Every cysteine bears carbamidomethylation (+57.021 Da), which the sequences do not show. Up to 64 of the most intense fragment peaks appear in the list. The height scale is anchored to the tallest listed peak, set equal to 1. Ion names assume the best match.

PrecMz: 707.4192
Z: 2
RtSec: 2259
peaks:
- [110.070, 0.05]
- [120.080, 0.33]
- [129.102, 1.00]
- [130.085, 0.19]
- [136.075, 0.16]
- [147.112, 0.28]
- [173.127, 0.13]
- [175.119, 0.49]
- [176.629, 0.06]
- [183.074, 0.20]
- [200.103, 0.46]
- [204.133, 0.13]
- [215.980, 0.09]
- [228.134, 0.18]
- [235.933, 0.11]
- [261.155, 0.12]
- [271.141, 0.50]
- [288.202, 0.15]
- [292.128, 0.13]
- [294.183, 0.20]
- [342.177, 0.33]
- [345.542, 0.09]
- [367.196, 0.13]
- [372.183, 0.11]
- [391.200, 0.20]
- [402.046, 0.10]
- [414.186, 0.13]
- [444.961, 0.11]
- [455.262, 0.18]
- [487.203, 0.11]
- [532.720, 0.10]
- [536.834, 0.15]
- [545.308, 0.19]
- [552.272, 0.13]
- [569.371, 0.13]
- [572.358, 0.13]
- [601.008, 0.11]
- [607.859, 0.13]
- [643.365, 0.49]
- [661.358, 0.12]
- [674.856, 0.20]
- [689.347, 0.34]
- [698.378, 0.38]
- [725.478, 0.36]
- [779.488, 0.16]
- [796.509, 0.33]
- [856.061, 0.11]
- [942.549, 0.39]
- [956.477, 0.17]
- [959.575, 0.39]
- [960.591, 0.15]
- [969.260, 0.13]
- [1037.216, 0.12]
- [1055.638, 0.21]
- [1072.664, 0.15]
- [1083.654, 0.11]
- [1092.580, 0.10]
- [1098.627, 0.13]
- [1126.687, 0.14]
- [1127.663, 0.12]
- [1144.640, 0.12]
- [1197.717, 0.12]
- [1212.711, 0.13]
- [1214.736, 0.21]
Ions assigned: 175.119 -> y1 +R, 288.202 -> y2 +L, 725.478 -> y6, 796.509 -> y7 +A, 959.575 -> y8 +Y, 1072.664 -> y9 +L, 536.834 -> y9++, 572.358 -> y10++ +A, 1214.736 -> y11 +A, 200.103 -> b2 +AQ, 271.141 -> b3 +A, 342.177 -> b4 +A, 455.262 -> b5 +L, 779.488 -> y7-NH3, 942.549 -> y8-NH3, 1055.638 -> y9-NH3, 1197.717 -> y11-NH3, 183.074 -> b2-NH3, 136.075 -> imm. Y
Potential peptides:
- AQAALYAPALRLR, near certain, 99%
Mods: none
Matched intensity: 39%
Backbone bonds with an ion: 8 of 12
Measured neutral mass: 1412.824 Da
Residues the ladder does not order: A1-Q2, P8-R11

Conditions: The sample: run type: standard. Fragmentation mode: HCD. These are synthetic peptides, not a digest.